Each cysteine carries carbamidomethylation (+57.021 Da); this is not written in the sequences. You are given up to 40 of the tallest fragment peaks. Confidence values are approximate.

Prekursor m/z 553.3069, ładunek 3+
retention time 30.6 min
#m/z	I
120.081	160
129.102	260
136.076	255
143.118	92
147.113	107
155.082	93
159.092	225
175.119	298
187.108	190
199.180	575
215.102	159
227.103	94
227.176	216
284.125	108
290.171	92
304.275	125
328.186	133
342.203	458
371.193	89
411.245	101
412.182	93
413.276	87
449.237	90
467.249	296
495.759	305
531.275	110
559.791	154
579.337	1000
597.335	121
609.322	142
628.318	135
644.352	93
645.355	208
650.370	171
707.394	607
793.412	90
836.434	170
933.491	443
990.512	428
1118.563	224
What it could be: {"ILDVVGAGPEGAPAHVR": "high, 99%"}
PTMs: none
Molecular formula: C73H120N22O22
Calculated monoisotopic mass: 1656.8948 Da
Precursor mass error: +2.5 ppm
Intensity explained: 76%
Protein match: Corepressor complex CRC230 (TGGT1_305340, S7VWG3)
Species: Toxoplasma gondii
Observed mass: 1656.899 Da
Stretches of unproven order: P13-A14, H15-V16
Labelled peaks: 155.082 internal GP, 175.119 y1, 187.108 internal DV-CO, 199.180 a2, 215.102 internal DV, 227.103 internal PE, 227.176 b2, 284.125 internal GPE, 290.171 y5++, 328.186 internal LDV, 342.203 b3, 371.193 internal DVVG, 411.245 y3, 467.249 y9++, 495.759 y10++, 531.275 y11++, 559.791 y12++, 579.337 y5, 609.322 y13++, 650.370 y6, 707.394 y7, 836.434 y8, 933.491 y9, 990.512 y10, 1118.563 y12

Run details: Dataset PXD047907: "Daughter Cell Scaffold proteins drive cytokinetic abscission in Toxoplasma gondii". The sample material stems from Toxoplasma gondii GT1. Digestion enzyme: trypsin. Instrument of acquisition: Q Exactive.